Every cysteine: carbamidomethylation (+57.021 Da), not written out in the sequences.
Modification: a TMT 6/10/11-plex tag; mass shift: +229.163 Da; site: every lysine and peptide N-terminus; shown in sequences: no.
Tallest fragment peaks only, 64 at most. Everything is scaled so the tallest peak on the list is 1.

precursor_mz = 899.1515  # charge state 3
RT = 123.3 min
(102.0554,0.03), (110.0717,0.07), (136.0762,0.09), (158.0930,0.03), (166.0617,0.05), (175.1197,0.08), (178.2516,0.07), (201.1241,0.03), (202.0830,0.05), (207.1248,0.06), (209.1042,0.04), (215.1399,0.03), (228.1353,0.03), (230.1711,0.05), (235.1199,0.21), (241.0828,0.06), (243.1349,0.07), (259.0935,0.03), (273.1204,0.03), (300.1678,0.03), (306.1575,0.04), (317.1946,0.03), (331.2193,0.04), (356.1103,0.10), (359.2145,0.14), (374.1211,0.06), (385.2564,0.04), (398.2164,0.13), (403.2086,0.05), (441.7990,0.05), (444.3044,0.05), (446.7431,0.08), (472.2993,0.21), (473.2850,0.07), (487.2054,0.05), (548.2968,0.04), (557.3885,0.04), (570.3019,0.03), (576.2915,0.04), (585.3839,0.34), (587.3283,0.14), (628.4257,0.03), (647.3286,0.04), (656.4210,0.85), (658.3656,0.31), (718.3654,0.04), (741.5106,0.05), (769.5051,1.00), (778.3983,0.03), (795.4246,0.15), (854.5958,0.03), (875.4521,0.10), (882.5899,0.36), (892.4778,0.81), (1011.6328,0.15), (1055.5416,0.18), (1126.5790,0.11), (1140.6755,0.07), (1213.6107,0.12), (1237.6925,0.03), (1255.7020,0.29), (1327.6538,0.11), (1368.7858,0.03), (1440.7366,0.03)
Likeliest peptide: ELLALIEEDLNSAYPHANGVAAR
Confidence in the match: almost certain, 99%
Mass error: +5.4 ppm | Share of listed intensity explained: 94% | Backbone bonds with an ion: 20 of 22 | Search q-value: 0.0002 | Protein match: Rubredoxin-type Fe(Cys)4 protein (Dhaf_2234, B8FSQ6) | Location: 124-146 | Taxon: Desulfitobacterium hafniense | Precursor neutral mass: 2694.433 Da | Order not fixed by the main ion series: G19-V20
Peak identities:
102.0554 imm(E)
110.0717 imm(H)
136.0762 imm(Y)
158.0930 y1-NH3
175.1197 y1
202.0830 NS internal
207.1248 PH-CO internal
209.1042 HA internal
215.1399 IE-CO internal
228.1353 LN internal
230.1711 whole tag
235.1199 PH internal
241.0828 EE-H2O internal
243.1349 IE internal
259.0935 EE internal
273.1204 NSA internal
300.1678 y3-NH3
306.1575 PHA internal
317.1946 y3
331.2193 a1
356.1103 EED-H2O internal
359.2145 b1
374.1211 EED internal
398.2164 y8++
444.3044 a2
446.7431 y9++
472.2993 b2
473.2850 y5
487.2054 IEED internal
557.3885 a3
570.3019 y6-NH3
576.2915 PHANGV internal
585.3839 b3
587.3283 y6
628.4257 a4
656.4210 b4
658.3656 y7
741.5106 a5
769.5051 b5
795.4246 y8
854.5958 a6
875.4521 y9-NH3
882.5899 b6
892.4778 y9
1011.6328 b7
1055.5416 y10
1126.5790 y11
1140.6755 b8
1213.6107 y12
1237.6925 b9-H2O
1255.7020 b9
1327.6538 y13
1368.7858 b10
1440.7366 y14

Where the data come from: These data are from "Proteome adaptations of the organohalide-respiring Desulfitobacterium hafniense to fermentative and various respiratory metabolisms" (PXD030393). Species sampled: Desulfitobacterium hafniense DCB-2. Experimental condition: strain: DCB-2; material: cells; extract: OFF-Gel peptide fraction; fraction: 02. Proteolysis: trypsin. Recorded with HCD fragmentation (instrument: Orbitrap Fusion Lumos).